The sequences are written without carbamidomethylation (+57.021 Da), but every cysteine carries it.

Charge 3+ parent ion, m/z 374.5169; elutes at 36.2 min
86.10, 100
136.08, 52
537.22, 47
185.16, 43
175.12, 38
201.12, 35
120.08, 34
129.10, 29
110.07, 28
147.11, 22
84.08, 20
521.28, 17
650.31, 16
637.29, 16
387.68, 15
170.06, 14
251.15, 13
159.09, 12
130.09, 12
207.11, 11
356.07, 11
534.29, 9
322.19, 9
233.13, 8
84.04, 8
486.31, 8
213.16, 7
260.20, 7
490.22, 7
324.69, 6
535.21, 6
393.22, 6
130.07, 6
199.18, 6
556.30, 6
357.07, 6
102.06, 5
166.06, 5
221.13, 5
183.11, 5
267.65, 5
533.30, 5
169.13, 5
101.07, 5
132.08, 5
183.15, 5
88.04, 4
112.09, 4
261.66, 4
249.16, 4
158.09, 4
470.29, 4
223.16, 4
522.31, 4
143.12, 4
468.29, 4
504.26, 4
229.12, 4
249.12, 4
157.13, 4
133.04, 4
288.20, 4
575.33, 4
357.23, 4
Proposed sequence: AYLHFAEDR [more likely than not, 75%]; or none of these [less likely, 25%]
Precursor neutral mass: 1120.529 Da
Matched peaks: {"84.04": "Imm-E-H2O", "86.10": "Imm-L/I", "88.04": "Imm-D", "102.06": "Imm-E", "110.07": "Imm-H", "112.09": "Imm-R-NH3", "120.08": "Imm-F", "136.08": "Imm-Y", "158.09": "y1-NH3", "175.12": "y1", "207.11": "a2", "387.68": "y6++", "490.22": "y4", "637.29": "y5"}

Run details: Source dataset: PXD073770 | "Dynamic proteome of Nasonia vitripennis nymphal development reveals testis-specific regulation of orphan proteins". Sample source (organism): Nasonia vitripennis. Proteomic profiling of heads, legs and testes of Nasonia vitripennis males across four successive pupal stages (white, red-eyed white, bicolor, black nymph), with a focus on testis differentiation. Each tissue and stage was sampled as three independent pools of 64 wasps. Peptides were generated by digestion with trypsin. The instrument in this experiment was Q Exactive HF.